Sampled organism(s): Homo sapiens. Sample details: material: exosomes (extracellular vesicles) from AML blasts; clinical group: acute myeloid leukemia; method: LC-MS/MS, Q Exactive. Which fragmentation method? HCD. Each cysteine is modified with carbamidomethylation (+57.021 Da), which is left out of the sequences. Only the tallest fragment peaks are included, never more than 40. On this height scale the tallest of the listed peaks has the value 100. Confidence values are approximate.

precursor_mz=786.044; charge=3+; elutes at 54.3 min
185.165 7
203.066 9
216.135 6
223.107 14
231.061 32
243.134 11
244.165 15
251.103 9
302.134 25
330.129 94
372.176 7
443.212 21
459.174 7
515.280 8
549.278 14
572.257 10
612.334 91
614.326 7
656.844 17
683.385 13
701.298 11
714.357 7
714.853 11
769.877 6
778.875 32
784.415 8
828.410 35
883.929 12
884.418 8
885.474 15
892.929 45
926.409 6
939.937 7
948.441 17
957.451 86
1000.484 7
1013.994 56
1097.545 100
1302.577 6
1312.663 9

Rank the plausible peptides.
DDVIEEVEDSKPDTTAPPSSPK (near certain)

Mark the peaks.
[(203.07, "a2"), (216.14, "SK internal"), (231.06, "b2"), (243.13, "IE internal"), (244.17, "y2"), (302.13, "a3"), (330.13, "b3"), (372.18, "IEE internal"), (443.21, "b4"), (515.28, "y5"), (549.28, "y11++"), (572.26, "b5"), (612.33, "y6"), (656.84, "y13++"), (701.30, "b6"), (714.36, "y14++"), (714.85, "y14++ M+1"), (769.88, "y15-H2O++"), (778.88, "y15++"), (784.42, "y8"), (828.41, "y16++"), (883.93, "y17-H2O++"), (884.42, "y17-NH3++"), (885.47, "y9"), (892.93, "y17++"), (948.44, "y18-H2O++"), (957.45, "y18++"), (1000.48, "y10"), (1013.99, "y19++"), (1097.55, "y11"), (1312.66, "y13")]

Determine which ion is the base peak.
Assignment for m/z 1097.545: y11, i.e. the last 11 residues (PDTTAPPSSPK), charge 1+.

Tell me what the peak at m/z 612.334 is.
m/z 612.334 represents y6, namely the last 6 residues (PPSSPK), charge 1+.

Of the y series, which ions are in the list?
y2, y5, y6, y8, y9, y10, y11, y13, y14, y15, y16, y17, y18 and y19.